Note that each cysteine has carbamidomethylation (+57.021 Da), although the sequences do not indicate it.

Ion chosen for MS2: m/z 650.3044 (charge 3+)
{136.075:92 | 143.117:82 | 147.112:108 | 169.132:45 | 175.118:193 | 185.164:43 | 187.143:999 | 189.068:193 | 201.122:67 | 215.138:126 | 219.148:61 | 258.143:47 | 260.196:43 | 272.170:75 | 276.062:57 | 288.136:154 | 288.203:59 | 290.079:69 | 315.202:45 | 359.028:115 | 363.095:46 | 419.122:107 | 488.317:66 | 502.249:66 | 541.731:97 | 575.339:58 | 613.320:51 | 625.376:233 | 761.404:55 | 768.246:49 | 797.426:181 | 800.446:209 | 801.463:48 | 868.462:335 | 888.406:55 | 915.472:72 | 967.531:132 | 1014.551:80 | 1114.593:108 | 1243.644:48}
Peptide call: TLSDCEEFVAGDHTVLR
Confidence: high, 99%
Also possible: none close
Theoretical neutral mass: 1947.8996 Da; Matched intensity: 60%; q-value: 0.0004; Protein's organism: Nitrospira moscoviensis; Measured neutral mass: 1947.891 Da
Peak labels:
175.12 → y1+
288.20 → y2+
488.32 → y4+
625.38 → y5+
797.43 → y7+
868.46 → y8+
967.53 → y9+
1114.59 → y10+
1243.64 → y11+
215.14 → b2+
613.32 → y11-H2O++
187.14 → a2+
201.12 → int. LS
276.06 → int. DC
290.08 → int. CE
363.10 → int. SDC
419.12 → int. CEE

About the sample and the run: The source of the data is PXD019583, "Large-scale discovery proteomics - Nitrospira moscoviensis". Sampled organism(s): Nitrospira moscoviensis. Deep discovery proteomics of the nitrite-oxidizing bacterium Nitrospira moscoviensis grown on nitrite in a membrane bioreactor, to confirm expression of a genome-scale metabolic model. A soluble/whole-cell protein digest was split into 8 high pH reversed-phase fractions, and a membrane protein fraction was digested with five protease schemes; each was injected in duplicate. Sample details: run type: fraction series; strain: M-1; genome: NZ_CP011801.1; material: cells; medium: NOB mineral salts medium with nitrite; setting: membrane bioreactor, steady state; extract: soluble protein fraction, high pH reversed-phase fractionated; fraction: high pH fraction 3. The digest was prepared with trypsin. The data come from Q Exactive.